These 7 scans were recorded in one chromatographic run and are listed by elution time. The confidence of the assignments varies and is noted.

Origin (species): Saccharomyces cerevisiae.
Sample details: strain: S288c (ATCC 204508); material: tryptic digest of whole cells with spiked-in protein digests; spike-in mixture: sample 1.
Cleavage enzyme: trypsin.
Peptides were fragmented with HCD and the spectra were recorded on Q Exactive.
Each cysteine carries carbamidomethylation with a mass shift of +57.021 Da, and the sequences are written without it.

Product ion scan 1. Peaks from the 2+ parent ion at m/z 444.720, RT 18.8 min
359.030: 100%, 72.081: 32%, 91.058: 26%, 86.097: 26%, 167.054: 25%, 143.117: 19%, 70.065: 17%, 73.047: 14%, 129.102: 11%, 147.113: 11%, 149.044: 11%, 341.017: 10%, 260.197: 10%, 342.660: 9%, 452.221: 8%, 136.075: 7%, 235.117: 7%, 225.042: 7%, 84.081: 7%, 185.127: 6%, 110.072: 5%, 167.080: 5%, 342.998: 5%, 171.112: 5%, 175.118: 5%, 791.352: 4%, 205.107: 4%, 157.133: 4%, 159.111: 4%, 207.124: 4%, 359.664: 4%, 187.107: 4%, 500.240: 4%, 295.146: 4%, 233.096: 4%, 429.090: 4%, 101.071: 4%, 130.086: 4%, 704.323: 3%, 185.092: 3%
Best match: YDALHNR
Estimated confidence: low, 55%
Other contenders: none in contention
Assignments: 86.097 Imm-L/I, 110.072 Imm-H, 136.075 Imm-Y, 175.118 y1

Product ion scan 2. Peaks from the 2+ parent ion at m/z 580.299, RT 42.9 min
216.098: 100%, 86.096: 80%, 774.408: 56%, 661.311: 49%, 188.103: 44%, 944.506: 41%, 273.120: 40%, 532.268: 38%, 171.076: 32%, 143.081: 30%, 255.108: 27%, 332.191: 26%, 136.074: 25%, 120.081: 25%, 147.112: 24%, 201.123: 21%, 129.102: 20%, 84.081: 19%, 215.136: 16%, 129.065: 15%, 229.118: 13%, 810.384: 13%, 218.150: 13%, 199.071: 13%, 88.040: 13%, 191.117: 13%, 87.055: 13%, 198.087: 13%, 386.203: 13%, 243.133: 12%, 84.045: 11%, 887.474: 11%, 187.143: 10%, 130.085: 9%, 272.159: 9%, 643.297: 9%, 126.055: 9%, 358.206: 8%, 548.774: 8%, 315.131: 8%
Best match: NTGLLEAENAK
Estimated confidence: very high, 99%
Other contenders: none in contention
Assignments: 84.045 Imm-E-H2O, 84.081 Imm-K-NH3, 86.096 Imm-L/I, 87.055 a1, 129.102 y1-H2O, 130.085 y1-NH3, 147.112 y1, 188.103 a2, 198.087 b2-H2O, 199.071 b2-NH3, 201.123 y2-NH3, 215.136 LE-CO internal, 216.098 b2, 218.150 y2, 243.133 LE internal, 255.108 b3-H2O, 272.159 TGL internal, 273.120 b3, 315.131 AEN internal, 332.191 y3, 358.206 a4, 386.203 b4, 532.268 y5, 643.297 y6-H2O, 661.311 y6, 774.408 y7, 810.384 b8-H2O, 887.474 y8, 944.506 y9

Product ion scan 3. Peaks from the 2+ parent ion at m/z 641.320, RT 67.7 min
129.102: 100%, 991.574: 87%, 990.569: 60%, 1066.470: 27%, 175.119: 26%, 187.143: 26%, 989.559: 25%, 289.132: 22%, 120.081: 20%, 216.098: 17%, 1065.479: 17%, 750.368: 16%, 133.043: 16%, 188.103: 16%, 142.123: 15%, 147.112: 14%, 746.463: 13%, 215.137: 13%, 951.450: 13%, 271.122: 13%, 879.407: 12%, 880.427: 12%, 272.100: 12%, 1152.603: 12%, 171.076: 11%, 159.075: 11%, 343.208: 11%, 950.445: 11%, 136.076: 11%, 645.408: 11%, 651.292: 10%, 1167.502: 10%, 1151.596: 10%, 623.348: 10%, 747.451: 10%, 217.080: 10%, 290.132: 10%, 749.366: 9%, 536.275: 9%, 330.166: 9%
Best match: NTNTDIIDTFK
Estimated confidence: high, 90%
Other contenders: none in contention
Assignments: 120.081 Imm-F, 129.102 y1-H2O, 147.112 y1, 188.103 a2, 216.098 b2, 623.348 y5

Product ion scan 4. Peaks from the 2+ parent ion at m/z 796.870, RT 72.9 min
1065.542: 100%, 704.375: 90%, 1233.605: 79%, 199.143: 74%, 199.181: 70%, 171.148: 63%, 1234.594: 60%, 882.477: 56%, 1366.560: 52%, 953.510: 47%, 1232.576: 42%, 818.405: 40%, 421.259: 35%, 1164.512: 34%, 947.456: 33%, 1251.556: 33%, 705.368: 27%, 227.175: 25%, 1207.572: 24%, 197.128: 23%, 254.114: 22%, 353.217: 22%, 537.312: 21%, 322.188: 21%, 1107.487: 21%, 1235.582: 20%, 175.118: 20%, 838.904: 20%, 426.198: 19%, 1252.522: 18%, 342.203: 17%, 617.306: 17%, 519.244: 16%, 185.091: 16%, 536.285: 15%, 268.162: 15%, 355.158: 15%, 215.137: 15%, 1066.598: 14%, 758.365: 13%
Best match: LLDSGCENPADVFR
Estimated confidence: very high, 99%
Other contenders: none in contention
Assignments: 175.118 y1, 199.181 a2, 227.175 b2, 322.188 y2, 342.203 b3, 421.259 y3, 536.285 y4, 704.375 y6, 818.405 y7, 947.456 y8, 1107.487 y9, 1164.512 y10, 1251.556 y11, 1366.560 y12

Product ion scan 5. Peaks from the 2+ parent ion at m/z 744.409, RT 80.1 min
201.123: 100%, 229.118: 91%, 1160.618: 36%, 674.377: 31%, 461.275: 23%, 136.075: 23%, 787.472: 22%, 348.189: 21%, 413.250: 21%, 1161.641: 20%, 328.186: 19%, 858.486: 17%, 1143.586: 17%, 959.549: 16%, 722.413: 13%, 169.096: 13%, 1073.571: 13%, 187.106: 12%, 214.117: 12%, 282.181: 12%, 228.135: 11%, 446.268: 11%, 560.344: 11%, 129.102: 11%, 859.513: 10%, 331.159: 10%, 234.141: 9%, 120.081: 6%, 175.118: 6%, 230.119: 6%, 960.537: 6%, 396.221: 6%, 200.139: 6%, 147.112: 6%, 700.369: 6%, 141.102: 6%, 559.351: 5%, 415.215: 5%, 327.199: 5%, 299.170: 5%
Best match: DLVSNTAINVLNSK
Estimated confidence: high, 90%
Other contenders: none in contention
Assignments: 129.102 y1-H2O, 147.112 y1, 169.096 VS-H2O internal, 187.106 VS internal, 200.139 IN-CO internal, 201.123 a2, 214.117 NV internal, 228.135 IN internal, 229.118 b2, 234.141 y2, 299.170 AIN internal, 327.199 INV internal, 328.186 b3, 331.159 y3-NH3, 348.189 y3, 415.215 b4, 461.275 y4, 560.344 y5, 674.377 y6, 787.472 y7, 959.549 y9, 1143.586 y11-NH3, 1160.618 y11

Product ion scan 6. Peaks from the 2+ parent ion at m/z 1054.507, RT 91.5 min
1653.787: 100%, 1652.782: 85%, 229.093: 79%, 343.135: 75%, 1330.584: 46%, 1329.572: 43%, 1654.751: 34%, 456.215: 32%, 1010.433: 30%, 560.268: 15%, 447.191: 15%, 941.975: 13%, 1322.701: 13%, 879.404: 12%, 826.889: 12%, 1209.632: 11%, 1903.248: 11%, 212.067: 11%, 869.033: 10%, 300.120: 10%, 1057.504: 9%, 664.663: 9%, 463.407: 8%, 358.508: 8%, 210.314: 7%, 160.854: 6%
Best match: NNNIPLIGFDMGGTSTDVSR
Estimated confidence: high, 90%
Other contenders: none in contention
Assignments: 212.067 b2-NH3, 229.093 b2, 343.135 b3, 456.215 b4, 560.268 y5-NH3, 826.889 y16^2+, 879.404 y9, 1010.433 y10, 1329.572 y13, 1330.584 y13 13C, 1652.782 y16, 1653.787 y16 13C

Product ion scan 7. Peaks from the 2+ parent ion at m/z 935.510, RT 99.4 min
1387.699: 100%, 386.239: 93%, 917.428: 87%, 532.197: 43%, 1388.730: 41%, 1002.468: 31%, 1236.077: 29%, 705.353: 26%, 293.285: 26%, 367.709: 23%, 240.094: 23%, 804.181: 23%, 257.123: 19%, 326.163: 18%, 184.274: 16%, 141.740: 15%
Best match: ILQQPLLFPDGFDPAAK
Estimated confidence: high, 90%
Other contenders: none in contention
Assignments: 257.123 QQ internal, 386.239 y4, 705.353 y7, 917.428 y9, 1387.699 y13